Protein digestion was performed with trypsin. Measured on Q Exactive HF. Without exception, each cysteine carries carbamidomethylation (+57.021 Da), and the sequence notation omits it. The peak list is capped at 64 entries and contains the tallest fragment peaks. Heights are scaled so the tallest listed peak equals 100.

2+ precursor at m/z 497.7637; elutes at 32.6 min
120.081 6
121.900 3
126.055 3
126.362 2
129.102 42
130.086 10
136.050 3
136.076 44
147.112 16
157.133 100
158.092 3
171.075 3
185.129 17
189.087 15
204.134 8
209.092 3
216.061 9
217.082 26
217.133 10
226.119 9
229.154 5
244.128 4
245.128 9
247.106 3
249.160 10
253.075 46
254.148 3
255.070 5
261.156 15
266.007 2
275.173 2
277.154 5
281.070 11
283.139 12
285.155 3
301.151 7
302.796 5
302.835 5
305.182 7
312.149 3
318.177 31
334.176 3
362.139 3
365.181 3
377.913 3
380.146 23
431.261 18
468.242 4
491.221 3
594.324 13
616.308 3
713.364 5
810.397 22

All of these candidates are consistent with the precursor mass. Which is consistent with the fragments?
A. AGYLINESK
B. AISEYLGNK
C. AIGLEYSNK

The answer is AISEYLGNK, option B. Series b and y, matched ions: 1 for A, 7 for B and 4 for C.

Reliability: firm
Peaks accounted for: y1-H2O 129.102, y1-NH3 130.086, immonium Y 136.076, y1 147.112, a2 157.133, b2 185.129, int. SE-CO 189.087, int. SE 217.082, y2-NH3 244.128, int. YL-CO 249.160, b3-H2O 254.148, y2 261.156, int. YL 277.154, int. LGN 285.155, y3-NH3 301.151, y3 318.177, int. YLG 334.176, int. SEY 380.146, y4 431.261, y5 594.324, y7 810.397